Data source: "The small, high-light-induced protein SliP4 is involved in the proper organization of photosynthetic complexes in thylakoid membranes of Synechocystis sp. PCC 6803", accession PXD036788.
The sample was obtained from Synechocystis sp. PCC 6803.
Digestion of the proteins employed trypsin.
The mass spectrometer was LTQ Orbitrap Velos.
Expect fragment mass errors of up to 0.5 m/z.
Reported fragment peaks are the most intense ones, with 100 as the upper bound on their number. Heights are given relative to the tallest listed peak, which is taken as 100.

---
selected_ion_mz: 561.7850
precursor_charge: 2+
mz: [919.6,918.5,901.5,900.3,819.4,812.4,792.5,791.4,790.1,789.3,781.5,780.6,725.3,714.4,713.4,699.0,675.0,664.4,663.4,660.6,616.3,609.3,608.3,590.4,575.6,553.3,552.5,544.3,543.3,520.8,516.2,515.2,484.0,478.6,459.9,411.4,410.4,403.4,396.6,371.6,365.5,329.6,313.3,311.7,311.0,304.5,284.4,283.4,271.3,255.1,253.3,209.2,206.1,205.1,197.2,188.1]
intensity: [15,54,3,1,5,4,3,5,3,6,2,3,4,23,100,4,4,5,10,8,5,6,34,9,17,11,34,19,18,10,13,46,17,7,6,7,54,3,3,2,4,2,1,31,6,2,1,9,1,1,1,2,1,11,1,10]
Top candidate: FYVPTPNVW
Estimated confidence: 0.99
Mods: none
Explained intensity: 66%
Bonds covered: 6 of 8
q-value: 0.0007
From protein: NAD(P)H-quinone oxidoreductase subunit O (ndhO, P74771)
Residues: 54-62
Observed mass: 1121.555 Da
Termini: one end was not made by the enzyme
Order taken from the database: F1-Y2, P6-N7
Matched peaks: 713.4: y6; 410.4: b3; 918.5: b8; 515.2: y4; 552.5: precursor-H2O^2; 608.3: b5; 714.4: y6 13C; 919.6: b8 13C; 516.2: y4 13C; 205.1: y1; 188.1: y1-NH3; 590.4: b5-H2O; 411.4: b3 13C; 609.3: b5 13C; 311.0: b2; 819.4: b7; 616.3: y5; 791.4: a7; 812.4: y7; 901.5: b8-NH3